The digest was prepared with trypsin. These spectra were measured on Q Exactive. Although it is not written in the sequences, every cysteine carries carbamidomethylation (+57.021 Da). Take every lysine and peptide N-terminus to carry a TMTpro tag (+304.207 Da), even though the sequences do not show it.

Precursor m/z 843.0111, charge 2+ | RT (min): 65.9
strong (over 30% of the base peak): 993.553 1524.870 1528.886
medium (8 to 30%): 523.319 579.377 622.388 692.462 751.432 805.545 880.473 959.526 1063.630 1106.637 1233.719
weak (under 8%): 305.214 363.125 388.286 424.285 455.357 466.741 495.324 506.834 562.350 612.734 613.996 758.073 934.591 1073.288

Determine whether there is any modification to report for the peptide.
None.

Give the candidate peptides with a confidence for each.
#1 FAVEEIIQK (confidence 99%)

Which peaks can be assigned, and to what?
993.55 b6, 880.47 b5, 692.46 y3, 622.39 b3, 523.32 b2, 1106.64 b7, 751.43 b4, 579.38 y2, 1063.63 y6, 805.55 y4, 934.59 y5, 305.21 whole tag, 424.29 a1, 562.35 y2-NH3, 495.32 a2

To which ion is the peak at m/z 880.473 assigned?
The peak at m/z 880.473 belongs to b5, i.e. the first 5 residues (FAVEE), charge 1+.

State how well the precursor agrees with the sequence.
The theoretical value, m/z 843.0101, yields a relative error of +1.2 ppm.